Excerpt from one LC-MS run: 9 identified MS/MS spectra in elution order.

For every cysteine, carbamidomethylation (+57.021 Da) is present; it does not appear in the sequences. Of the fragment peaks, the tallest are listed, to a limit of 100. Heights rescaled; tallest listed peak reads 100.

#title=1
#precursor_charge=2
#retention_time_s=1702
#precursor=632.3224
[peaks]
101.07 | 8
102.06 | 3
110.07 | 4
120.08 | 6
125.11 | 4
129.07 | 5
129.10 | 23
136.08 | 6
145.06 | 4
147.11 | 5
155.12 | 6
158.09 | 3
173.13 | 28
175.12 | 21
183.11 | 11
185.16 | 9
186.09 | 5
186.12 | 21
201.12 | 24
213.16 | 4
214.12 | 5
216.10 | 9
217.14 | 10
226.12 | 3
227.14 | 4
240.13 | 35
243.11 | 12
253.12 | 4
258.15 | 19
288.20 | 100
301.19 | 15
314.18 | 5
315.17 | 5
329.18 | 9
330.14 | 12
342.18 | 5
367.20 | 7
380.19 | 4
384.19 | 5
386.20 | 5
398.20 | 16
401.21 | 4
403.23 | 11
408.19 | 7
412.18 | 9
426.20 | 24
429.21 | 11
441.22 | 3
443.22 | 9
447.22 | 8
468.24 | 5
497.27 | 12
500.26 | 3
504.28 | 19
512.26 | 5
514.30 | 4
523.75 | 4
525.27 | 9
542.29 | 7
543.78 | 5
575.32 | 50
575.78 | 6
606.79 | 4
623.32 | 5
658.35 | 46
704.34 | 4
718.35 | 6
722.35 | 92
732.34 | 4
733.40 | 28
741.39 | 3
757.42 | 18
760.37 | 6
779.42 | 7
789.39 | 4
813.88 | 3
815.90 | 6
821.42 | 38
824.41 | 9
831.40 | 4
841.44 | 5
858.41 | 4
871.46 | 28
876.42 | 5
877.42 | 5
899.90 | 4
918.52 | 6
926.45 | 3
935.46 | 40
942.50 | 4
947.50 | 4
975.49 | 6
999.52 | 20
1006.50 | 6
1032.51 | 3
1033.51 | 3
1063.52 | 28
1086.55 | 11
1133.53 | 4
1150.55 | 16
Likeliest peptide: LSGANVM(+15.99)ATDLR (very strong)
Precursor error: +1.1 ppm | Bond coverage: 11 of 11 | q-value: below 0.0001 | Protein match: UDP-N-acetylglucosamine 1-carboxyvinyltransferase (murA, Q0K685) | Organism: Cupriavidus necator | Observed mass: 1262.630 Da
Annotation: 101.07 int(GA-CO); 129.07 int(GA); 145.06 int(SG); 158.09 y1-NH3; 173.13 a2; 175.12 y1; 183.11 b2-H2O; 186.09 int(AN); 186.12 int(NV-CO); 201.12 b2; 214.12 int(NV); 216.10 int(SGA); 240.13 b3-H2O; 243.11 int(GAN); 258.15 b3; 288.20 y2; 301.19 a4; 329.18 b4; 330.14 int(SGAN); 342.18 int(GANV); 386.20 y3-NH3; 403.23 y3; 426.20 b5-NH3; 443.22 b5; 468.24 y8 2+; 504.28 y4; 514.30 a6; 523.75 y10-NH3 2+; 525.27 b6-NH3; 542.29 b6; 543.78 y11-CH4SO 2+; 575.32 y5; 575.78 y11 2+; 623.32 parent-H2O 2+; 658.35 y6-CH4SO; 704.34 y6-H2O; 722.35 y6; 757.42 y7-CH4SO; 760.37 b8; 821.42 y7; 871.46 y8-CH4SO; 935.46 y8; 942.50 y9-CH4SO; 999.52 y10-CH4SO; 1006.50 y9; 1063.52 y10; 1086.55 y11-CH4SO; 1133.53 y11-NH3; 1150.55 y11

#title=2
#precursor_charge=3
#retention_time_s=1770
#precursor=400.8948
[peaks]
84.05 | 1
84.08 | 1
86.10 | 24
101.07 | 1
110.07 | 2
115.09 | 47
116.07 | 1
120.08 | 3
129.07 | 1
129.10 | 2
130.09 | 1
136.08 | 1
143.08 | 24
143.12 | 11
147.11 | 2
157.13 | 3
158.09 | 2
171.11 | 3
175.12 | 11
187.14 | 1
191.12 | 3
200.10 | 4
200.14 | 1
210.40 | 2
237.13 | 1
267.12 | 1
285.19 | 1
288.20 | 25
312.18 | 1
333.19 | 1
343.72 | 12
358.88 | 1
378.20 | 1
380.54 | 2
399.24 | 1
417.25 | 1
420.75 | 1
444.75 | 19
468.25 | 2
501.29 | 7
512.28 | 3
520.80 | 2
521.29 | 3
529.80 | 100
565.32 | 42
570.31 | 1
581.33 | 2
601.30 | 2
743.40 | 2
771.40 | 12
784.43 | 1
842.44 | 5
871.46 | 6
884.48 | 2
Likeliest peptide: AAGLSDRIEIR (very strong)
Precursor error: +0.3 ppm | Bond coverage: 8 of 10 | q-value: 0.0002 | Protein match: Class I SAM-dependent methyltransferase (H16_A2803, Q0K7Y9) | Organism: Cupriavidus necator | Observed mass: 1199.663 Da
Annotation: 84.05 imm. E-H2O; 86.10 imm. L/I; 101.07 int(AG-CO); 115.09 a2; 129.07 int(AG); 143.08 b2; 143.12 int(GL-CO); 158.09 y1-NH3; 171.11 int(GL); 175.12 y1; 200.10 b3; 288.20 y2; 343.72 y5 2+; 399.24 y3-H2O; 417.25 y3; 444.75 y7 2+; 501.29 y8 2+; 520.80 y9-H2O 2+; 521.29 y9-NH3 2+; 529.80 y9 2+; 565.32 y10 2+; 784.43 b8; 871.46 y7-NH3

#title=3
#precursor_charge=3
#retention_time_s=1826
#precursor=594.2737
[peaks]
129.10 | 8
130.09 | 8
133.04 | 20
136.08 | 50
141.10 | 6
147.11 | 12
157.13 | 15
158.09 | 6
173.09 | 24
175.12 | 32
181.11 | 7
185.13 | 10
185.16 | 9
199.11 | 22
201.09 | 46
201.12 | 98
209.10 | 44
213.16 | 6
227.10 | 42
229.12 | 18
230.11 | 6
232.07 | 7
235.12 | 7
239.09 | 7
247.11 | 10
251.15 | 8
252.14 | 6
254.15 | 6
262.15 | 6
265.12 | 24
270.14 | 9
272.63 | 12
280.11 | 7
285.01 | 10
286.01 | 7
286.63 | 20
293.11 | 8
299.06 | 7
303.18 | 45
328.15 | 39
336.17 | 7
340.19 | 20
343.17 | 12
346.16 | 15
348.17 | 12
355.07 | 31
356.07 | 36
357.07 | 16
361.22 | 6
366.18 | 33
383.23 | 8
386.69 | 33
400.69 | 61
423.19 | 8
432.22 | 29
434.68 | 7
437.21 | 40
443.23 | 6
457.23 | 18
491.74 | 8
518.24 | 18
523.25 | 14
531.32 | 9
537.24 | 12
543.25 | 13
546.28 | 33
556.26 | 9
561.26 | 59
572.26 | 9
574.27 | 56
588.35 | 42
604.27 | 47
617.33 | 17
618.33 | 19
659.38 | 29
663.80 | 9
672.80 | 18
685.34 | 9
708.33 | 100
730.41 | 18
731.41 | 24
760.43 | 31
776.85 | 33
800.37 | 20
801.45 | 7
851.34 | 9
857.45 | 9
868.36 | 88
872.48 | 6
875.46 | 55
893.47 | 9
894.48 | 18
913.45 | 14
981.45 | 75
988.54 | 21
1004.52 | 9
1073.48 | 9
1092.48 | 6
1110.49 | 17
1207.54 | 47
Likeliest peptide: DIHAHPELCFEEQR (very strong)
Precursor error: -0.3 ppm | Bond coverage: 12 of 13 | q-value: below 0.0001 | Protein match: Amidohydrolase (hipO, Q0K6J8) | Organism: Cupriavidus necator | Observed mass: 1779.799 Da
Annotation: 133.04 imm. C(cam); 158.09 y1-NH3; 175.12 y1; 181.11 int(HA-CO); 199.11 int(PE-CO); 201.12 a2; 209.10 int(HA); 227.10 int(PE); 229.12 b2; 235.12 int(HP); 251.15 int(IH); 303.18 y2; 336.17 b6 2+; 340.19 int(PEL); 346.16 int(HAH); 348.17 b3-H2O; 366.18 b3; 400.69 b7 2+; 432.22 y3; 434.68 y6 2+; 437.21 b4; 457.23 b8 2+; 518.24 y12 3+; 537.24 b9 2+; 543.25 y4-H2O; 546.28 a5; 556.26 b5-H2O; 561.26 y4; 574.27 b5; 604.27 y9 2+; 663.80 y10-H2O 2+; 672.80 y10 2+; 708.33 y5; 776.85 y12 2+; 800.37 b7; 851.34 y6-NH3; 868.36 y6; 913.45 b8; 981.45 y7; 1073.48 b9; 1092.48 y8-H2O; 1110.49 y8; 1207.54 y9

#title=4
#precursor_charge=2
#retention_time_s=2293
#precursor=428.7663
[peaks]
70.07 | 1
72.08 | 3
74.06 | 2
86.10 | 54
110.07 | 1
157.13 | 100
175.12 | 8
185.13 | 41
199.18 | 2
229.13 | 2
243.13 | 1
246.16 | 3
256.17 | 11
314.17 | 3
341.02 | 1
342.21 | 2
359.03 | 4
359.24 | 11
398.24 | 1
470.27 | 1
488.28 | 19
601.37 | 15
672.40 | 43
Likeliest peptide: AIALELAR (strong)
Precursor error: +0.3 ppm | Bond coverage: 6 of 7 | Observed mass: 855.518 Da
Annotation: 86.10 imm. L/I; 157.13 a2; 175.12 y1; 185.13 b2; 229.13 y2-NH3; 243.13 int(LE); 246.16 y2; 256.17 b3; 314.17 int(ALE); 342.21 y3-NH3; 359.24 y3; 470.27 y4-H2O; 488.28 y4; 601.37 y5; 672.40 y6

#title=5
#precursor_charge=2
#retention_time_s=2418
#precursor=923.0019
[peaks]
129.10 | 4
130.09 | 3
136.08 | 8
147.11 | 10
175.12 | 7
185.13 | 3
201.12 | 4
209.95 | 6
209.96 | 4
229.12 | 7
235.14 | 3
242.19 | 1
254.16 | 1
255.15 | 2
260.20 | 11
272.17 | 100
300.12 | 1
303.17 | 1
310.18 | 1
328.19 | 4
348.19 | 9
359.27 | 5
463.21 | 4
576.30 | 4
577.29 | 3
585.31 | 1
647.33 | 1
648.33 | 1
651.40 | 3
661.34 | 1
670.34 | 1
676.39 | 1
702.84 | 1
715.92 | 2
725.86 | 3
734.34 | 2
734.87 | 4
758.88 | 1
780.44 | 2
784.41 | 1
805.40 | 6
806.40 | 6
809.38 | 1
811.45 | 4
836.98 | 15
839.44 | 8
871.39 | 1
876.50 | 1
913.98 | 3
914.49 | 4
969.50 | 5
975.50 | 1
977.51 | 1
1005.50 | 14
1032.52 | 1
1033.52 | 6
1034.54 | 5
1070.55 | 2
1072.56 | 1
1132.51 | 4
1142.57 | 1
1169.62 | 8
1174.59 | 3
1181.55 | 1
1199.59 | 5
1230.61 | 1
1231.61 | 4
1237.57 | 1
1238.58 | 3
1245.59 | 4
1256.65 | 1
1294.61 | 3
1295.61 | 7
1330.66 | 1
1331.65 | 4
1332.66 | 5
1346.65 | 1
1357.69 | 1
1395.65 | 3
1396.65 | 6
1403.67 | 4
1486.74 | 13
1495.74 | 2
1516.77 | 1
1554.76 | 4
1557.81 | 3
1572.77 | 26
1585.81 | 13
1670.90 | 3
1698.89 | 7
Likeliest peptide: GDIEEIRGVTVSTEVIK (very strong)
Precursor error: +0.1 ppm | Bond coverage: 12 of 16 | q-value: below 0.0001 | Protein match: Putative transcriptional regulator (Ypuh-like) (scpB, Q0K9B5) | Organism: Cupriavidus necator | Observed mass: 1843.989 Da
Annotation: 129.10 y1-H2O; 130.09 y1-NH3; 147.11 y1; 242.19 y2-H2O; 260.20 y2; 359.27 y3; 576.30 b11-H2O 2+; 585.31 b11 2+; 651.40 y12 2+; 670.34 b13-H2O 2+; 676.39 y6; 715.92 y13 2+; 734.87 b14-H2O 2+; 780.44 y14 2+; 784.41 b15-H2O 2+; 836.98 y15 2+; 876.50 y8; 914.49 parent-NH3 2+; 969.50 b9; 1070.55 b10; 1169.62 b11; 1256.65 b12; 1357.69 b13; 1486.74 b14; 1557.81 a15; 1585.81 b15; 1670.90 a16; 1698.89 b16

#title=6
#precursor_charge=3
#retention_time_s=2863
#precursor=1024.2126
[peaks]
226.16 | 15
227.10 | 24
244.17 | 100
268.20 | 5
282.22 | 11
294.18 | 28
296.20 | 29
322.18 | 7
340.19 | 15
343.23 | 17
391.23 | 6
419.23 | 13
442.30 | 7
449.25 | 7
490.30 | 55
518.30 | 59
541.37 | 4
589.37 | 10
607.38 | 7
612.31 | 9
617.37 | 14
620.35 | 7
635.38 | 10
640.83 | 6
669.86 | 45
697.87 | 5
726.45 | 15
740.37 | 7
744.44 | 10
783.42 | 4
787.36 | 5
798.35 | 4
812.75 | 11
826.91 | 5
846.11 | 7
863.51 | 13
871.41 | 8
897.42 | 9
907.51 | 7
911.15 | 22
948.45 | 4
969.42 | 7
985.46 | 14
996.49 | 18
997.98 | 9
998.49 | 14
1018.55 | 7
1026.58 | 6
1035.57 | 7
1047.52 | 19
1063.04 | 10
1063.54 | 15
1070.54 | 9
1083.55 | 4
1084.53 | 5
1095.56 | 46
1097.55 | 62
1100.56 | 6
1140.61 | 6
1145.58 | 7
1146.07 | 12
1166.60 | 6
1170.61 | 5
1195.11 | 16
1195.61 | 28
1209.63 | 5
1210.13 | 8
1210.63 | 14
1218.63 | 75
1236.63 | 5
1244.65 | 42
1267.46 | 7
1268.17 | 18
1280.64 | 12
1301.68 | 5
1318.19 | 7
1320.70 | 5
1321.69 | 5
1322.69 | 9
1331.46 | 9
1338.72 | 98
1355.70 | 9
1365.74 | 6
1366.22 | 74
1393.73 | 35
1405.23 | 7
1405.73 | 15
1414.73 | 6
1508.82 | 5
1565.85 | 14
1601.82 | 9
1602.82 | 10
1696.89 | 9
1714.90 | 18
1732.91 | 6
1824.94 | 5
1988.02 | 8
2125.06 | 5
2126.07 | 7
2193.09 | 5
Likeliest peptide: EPIPVVPTIHYQMGGIPTNYHGQVVVPK (very strong)
Precursor error: +1.6 ppm | Bond coverage: 19 of 27 | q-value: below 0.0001 | Protein match: Succinate dehydrogenase flavoprotein subunit (sdhA, Q0K8F9) | Organism: Cupriavidus necator | Observed mass: 3069.616 Da
Annotation: 226.16 y2-H2O; 227.10 b2; 244.17 y2; 296.20 int(PVV); 322.18 b3-H2O; 340.19 b3; 343.23 y3; 419.23 b4-H2O; 442.30 y4; 449.25 int(PTIH); 518.30 b5-H2O; 541.37 y5; 607.38 a6; 612.31 int(PTIHY); 617.37 b6-H2O; 635.38 b6; 669.86 y12 2+; 726.45 y7; 740.37 int(PTIHYQ); 783.42 y15 2+; 863.51 y8; 911.15 y25 3+; 1018.55 parent-NH3 3+; 1026.58 y9; 1063.04 y19 2+; 1063.54 y19 2+ 13C; 1095.56 b20-H2O 2+; 1140.61 y10; 1209.63 y22-H2O 2+; 1210.13 y22-NH3 2+; 1210.63 y22-NH3 2+ 13C; 1218.63 y22 2+; 1268.17 y23 2+; 1320.70 y12-H2O; 1321.69 y12-NH3; 1322.69 y12-NH3 13C; 1338.72 y12; 1355.70 b25-H2O 2+; 1366.22 y25 2+; 1405.23 b26-H2O 2+; 1405.73 b26-NH3 2+; 1508.82 y14; 1565.85 y15; 1601.82 b15-H2O; 1602.82 b15-H2O 13C; 1696.89 y16; 1714.90 b16-H2O; 1732.91 b16; 1824.94 y17; 1988.02 y18; 2125.06 y19; 2126.07 y19 13C

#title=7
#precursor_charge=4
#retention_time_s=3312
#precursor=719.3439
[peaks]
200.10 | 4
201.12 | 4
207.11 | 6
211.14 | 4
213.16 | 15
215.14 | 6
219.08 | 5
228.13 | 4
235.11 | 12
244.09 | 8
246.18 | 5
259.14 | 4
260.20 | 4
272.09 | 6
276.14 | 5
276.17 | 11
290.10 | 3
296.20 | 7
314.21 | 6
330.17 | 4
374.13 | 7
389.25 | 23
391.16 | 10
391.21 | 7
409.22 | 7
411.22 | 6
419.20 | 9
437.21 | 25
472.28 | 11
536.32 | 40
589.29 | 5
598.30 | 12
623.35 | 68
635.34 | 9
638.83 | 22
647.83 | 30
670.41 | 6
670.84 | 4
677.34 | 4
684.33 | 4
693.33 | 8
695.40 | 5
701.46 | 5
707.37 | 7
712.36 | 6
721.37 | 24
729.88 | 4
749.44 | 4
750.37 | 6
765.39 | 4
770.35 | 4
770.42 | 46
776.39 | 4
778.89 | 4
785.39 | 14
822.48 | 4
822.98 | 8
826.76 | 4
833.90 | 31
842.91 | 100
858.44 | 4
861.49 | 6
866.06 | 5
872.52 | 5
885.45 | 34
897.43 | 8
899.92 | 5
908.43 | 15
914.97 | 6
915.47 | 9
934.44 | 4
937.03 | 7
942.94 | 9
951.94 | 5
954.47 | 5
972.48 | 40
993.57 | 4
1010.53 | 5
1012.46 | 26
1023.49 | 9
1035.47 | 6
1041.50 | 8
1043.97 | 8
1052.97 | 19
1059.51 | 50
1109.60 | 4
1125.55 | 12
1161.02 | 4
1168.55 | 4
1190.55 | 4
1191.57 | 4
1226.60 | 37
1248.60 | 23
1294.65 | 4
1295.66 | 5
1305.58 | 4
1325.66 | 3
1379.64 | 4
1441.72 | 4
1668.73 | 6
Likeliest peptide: EGIHPNYREVVFQDMSSDFSFITR (very strong)
Precursor error: +0.8 ppm | Bond coverage: 14 of 23 | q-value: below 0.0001 | Protein match: Large ribosomal subunit protein bL31B (rpmE2, Q0K929) | Organism: Cupriavidus necator | Observed mass: 2873.346 Da
Annotation: 207.11 int(FS-CO); 215.14 int(IT); 219.08 int(MS); 235.11 int(FS); 244.09 int(QD); 259.14 y2-NH3; 272.09 int(SSD-H2O); 276.14 int(FQ); 276.17 y2; 290.10 int(SSD); 389.25 y3; 391.16 int(FQD); 409.22 a4; 419.20 b4-H2O; 437.21 b4; 536.32 y4; 589.29 b10-H2O 2+; 598.30 b10 2+; 623.35 y5; 638.83 b11-H2O 2+; 647.83 b11 2+; 712.36 b12-H2O 2+; 721.37 b12 2+; 770.42 y6; 776.39 b13-H2O 2+; 785.39 b13 2+; 833.90 b14-H2O 2+; 842.91 b14 2+; 885.45 y7; 908.43 b15 2+; 942.94 b16-H2O 2+; 951.94 b16 2+; 954.47 y8-H2O; 972.48 y8; 1023.49 y17-H2O 2+; 1041.50 y9-H2O; 1043.97 b18-H2O 2+; 1052.97 b18 2+; 1059.51 y9; 1161.02 b20-H2O 2+; 1190.55 y10; 1191.57 y10 13C; 1294.65 b11; 1295.66 b11 13C; 1305.58 y11; 1441.72 b12
Probable second peptide in the scan: IVTLDFDYPDLK, charge 2, m/z 719.88; its peaks: 213.16 b2; 260.20 y2; 314.21 b3; 472.28 y4; 635.34 y5; 750.37 y6; 897.43 y7; 1012.46 y8; 1125.55 y9; 1226.60 y10; 1325.66 y11

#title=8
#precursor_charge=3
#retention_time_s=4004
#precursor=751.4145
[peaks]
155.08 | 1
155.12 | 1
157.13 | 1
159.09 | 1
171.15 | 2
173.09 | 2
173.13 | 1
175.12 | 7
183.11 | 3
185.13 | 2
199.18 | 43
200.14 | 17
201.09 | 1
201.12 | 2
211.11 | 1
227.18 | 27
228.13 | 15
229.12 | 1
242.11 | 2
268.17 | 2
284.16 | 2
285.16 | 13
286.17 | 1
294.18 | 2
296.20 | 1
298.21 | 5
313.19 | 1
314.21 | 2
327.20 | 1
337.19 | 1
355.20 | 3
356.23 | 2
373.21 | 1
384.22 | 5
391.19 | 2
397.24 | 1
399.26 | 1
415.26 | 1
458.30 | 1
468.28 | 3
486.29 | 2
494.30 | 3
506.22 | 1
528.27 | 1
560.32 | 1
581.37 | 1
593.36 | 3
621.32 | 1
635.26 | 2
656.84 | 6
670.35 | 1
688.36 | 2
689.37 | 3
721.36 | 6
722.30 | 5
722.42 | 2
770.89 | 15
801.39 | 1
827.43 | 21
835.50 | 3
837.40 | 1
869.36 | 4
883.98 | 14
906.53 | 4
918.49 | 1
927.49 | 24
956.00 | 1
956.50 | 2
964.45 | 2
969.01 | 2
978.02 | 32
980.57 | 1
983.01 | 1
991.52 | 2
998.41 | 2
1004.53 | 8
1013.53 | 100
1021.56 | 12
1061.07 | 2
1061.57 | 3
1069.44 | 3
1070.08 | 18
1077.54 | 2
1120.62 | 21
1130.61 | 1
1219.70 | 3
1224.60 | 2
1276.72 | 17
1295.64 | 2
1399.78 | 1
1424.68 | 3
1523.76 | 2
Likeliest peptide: ILATSLLVEAFLYEEQTRR (very strong)
Precursor error: +0.2 ppm | Bond coverage: 13 of 18 | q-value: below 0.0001 | Protein match: DUF3683 domain-containing protein (glpCD, Q0KEI0) | Organism: Cupriavidus necator | Observed mass: 2251.222 Da
Annotation: 155.08 int(AT-H2O); 157.13 int(LA-CO); 173.09 int(AT); 173.13 int(SL-CO); 175.12 y1; 183.11 int(SL-H2O); 185.13 int(LA); 199.18 a2; 201.09 int(EA); 201.12 int(SL); 211.11 int(VE-H2O); 227.18 b2; 229.12 int(VE); 268.17 int(LAT-H2O); 286.17 int(LAT); 296.20 int(SLL-H2O); 298.21 b3; 314.21 int(SLL); 373.21 int(LATS); 399.26 b4; 415.26 int(TSLL); 458.30 a5; 468.28 b5-H2O; 486.29 b5; 560.32 y4; 581.37 b6-H2O; 621.32 y9 2+; 656.84 y10 2+; 689.37 y5; 721.36 y11 2+; 770.89 y12 2+; 801.39 y6-NH3; 827.43 y13 2+; 883.98 y14 2+; 918.49 y15-H2O 2+; 927.49 y15 2+; 964.45 y7-NH3; 969.01 y16-H2O 2+; 978.02 y16 2+; 1004.53 y17-H2O 2+; 1013.53 y17 2+; 1061.07 y18-H2O 2+; 1061.57 y18-NH3 2+; 1070.08 y18 2+; 1077.54 y8-NH3; 1224.60 y9-NH3; 1295.64 y10-NH3; 1424.68 y11-NH3; 1523.76 y12-NH3

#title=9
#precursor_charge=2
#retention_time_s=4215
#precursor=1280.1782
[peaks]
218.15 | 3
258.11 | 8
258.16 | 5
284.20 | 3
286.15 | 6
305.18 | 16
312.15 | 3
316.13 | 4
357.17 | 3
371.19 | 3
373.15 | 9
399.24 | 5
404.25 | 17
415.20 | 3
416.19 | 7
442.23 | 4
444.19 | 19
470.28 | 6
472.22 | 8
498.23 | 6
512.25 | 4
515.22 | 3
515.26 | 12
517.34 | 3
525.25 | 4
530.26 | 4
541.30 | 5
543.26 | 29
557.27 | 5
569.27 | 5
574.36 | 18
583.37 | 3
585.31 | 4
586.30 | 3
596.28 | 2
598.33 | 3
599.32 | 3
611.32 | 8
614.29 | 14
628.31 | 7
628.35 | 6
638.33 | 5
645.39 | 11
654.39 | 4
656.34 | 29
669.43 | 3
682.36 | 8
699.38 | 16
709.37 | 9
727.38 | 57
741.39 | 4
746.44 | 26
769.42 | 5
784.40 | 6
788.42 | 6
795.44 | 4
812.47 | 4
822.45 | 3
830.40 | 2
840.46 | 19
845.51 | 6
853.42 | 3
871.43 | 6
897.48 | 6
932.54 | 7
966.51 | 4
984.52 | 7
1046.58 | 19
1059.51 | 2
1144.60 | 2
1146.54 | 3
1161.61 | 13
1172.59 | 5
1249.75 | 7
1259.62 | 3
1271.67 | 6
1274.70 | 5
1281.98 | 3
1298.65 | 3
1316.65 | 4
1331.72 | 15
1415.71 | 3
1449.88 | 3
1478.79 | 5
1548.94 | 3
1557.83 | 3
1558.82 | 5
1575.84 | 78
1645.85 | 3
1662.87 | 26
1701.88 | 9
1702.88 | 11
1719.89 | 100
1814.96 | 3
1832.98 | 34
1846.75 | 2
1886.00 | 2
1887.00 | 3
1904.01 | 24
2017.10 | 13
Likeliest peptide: AGEWVLAIGSPFGLDNSVTAGIVSAK (very strong)
Precursor error: +1.5 ppm | Bond coverage: 22 of 25 | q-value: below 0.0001 | Protein match: Probable periplasmic serine endoprotease DegP-like (H16_A2560, Q0K8M8) | Organism: Cupriavidus necator | Observed mass: 2558.342 Da
Annotation: 218.15 y2; 258.11 b3; 258.16 int(WV-CO); 284.20 int(VLA); 286.15 int(WV); 305.18 y3; 316.13 int(EW); 373.15 int(GEW); 399.24 int(WVL); 404.25 y4; 415.20 int(EWV); 416.19 a4; 444.19 b4; 470.28 int(WVLA); 472.22 int(GEWV); 515.26 a5; 517.34 y5; 525.25 b5-H2O; 530.26 int(PFGLD); 543.26 b5; 574.36 y6; 628.35 a6; 638.33 b6-H2O; 645.39 y7; 656.34 b6; 699.38 a7; 709.37 b7-H2O; 727.38 b7; 746.44 y8; 788.42 y16 2+; 812.47 a8; 822.45 b8-H2O; 840.46 b8; 845.51 y9; 897.48 b9; 932.54 y10; 966.51 b10-H2O; 984.52 b10; 1046.58 y11; 1161.61 y12; 1271.67 parent-NH3 2+; 1274.70 y13; 1331.72 y14; 1478.79 y15; 1557.83 y16-H2O; 1558.82 y16-NH3; 1575.84 y16; 1645.85 y17-NH3; 1662.87 y17; 1701.88 y18-H2O; 1702.88 y18-H2O 13C; 1719.89 y18; 1814.96 y19-H2O; 1832.98 y19; 1886.00 y20-H2O; 1887.00 y20-NH3; 1904.01 y20; 2017.10 y21

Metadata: Sample from Cupriavidus necator H16. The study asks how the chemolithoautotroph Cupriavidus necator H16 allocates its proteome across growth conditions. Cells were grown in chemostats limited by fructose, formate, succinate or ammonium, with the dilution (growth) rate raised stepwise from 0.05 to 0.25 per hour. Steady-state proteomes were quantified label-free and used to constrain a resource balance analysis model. Experimental condition: strain: H16 (DSM 428); genome: GCA_000009285.2; material: whole cells; setting: chemostat steady state; medium: minimal medium, ammonium limitation (fructose carbon source); dilution rate: 0.25 per hour. Digestion: trypsin. The peptide ions were fragmented by HCD; the mass spectrometer was Q Exactive HF.